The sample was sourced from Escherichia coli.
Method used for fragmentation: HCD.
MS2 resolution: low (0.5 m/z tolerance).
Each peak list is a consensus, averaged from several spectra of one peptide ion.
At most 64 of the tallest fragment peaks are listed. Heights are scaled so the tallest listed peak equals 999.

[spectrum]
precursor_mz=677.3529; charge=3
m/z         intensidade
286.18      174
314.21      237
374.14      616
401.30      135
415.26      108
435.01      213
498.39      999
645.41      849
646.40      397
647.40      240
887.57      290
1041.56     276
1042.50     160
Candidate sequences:
* AVN(+0.98)GELSEDDIQLFPLLR, probability 0.60
What each peak is:
  401.30 y3
  498.39 y4
  645.41 y5
  286.18 b3
  646.40 y5 M+1